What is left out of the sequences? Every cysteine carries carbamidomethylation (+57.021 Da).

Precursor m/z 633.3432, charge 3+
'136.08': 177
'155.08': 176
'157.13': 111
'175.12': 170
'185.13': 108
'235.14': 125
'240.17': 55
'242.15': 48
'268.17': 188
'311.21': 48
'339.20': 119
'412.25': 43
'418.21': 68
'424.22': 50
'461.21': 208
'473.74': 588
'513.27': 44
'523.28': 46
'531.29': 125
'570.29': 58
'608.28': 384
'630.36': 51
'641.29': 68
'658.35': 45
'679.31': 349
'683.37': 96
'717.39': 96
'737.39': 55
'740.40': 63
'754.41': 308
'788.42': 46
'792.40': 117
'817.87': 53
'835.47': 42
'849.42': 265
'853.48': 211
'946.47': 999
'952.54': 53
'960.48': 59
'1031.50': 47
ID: ALEQAGLAVVPGLAFGNDR, probability 99%
Mods: none; Elemental formula: C84H136N24O26; Error: +1.1 ppm; Bonds covered: 13 of 18; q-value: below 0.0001; Order not fixed by the main ion series: A1-L2, E3-A5, G16-D18
What each peak is:
175.12  y1+
461.21  y4+
608.28  y5+
679.31  y6+
792.40  y7+
849.42  y8+
946.47  y9+
473.74  y9++
523.28  y10++
185.13  b2+
513.27  b5+
570.29  b6+
683.37  b7+
754.41  b8+
853.48  b9+
952.54  b10+
424.22  b4-H2O+
835.47  b9-H2O+
157.13  a2+
155.08  int PG
242.15  int AGL
268.17  int PGL
339.20  int PGLA

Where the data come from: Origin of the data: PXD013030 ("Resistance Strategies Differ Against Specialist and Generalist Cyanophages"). Recorded for this sample: organism: Synechococcus; treatment: uninfected. Digestion of the proteins employed trypsin. The spectra come from Q Exactive, and fragmentation was by HCD.